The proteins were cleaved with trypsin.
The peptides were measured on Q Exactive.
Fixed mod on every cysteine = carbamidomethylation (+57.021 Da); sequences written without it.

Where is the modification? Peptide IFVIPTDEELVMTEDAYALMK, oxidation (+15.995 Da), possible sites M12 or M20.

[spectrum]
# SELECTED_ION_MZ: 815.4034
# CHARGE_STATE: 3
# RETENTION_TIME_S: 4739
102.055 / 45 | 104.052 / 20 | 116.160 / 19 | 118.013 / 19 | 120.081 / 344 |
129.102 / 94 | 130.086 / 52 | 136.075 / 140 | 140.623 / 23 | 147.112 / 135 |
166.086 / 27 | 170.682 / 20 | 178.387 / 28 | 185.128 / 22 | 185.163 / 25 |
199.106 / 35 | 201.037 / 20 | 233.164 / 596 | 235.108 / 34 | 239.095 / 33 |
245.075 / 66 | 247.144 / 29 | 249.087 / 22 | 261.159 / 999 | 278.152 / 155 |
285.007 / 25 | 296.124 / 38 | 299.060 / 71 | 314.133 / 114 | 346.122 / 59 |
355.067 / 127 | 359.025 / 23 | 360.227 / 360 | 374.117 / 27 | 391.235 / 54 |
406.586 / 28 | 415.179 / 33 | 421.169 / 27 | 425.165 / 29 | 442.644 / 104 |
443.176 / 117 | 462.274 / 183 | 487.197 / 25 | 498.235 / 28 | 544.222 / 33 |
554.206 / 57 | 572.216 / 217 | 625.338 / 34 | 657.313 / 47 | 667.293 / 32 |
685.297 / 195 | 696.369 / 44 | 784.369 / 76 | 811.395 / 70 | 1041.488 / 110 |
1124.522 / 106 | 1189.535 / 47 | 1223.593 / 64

ion(s): y2+ at 278.152, y4+ at 462.274 and y9+ at 1041.488 | fits: M12 | does not fit: M20. The modification is placed on M12, which gives IFVIPTDEELVM[+15.9949]TEDAYALMK.

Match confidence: secure
Annotated peaks:
m/z 147.112: y1+
m/z 278.152: y2+
m/z 391.235: y3+
m/z 462.274: y4+
m/z 625.338: y5+
m/z 696.369: y6+
m/z 811.395: y7+
m/z 1041.488: y9+
m/z 261.159: b2+
m/z 360.227: b3+
m/z 129.102: y1-H2O+
m/z 130.086: y1-NH3+
m/z 1124.522: y10-CH4SO+
m/z 1223.593: y11-CH4SO+
m/z 233.164: a2+
m/z 185.128: internal AL
m/z 199.106: internal PT
m/z 235.108: internal AY
m/z 245.075: internal DE
m/z 247.144: internal FV
m/z 296.124: internal PTD-H2O
m/z 314.133: internal PTD
m/z 346.122: internal TDE
m/z 374.117: internal DEE
m/z 421.169: internal DAYA
m/z 443.176: internal PTDE
m/z 572.216: internal PTDEE
m/z 685.297: internal PTDEEL
m/z 102.055: E immonium
m/z 104.052: M immonium
m/z 120.081: F immonium
m/z 136.075: Y immonium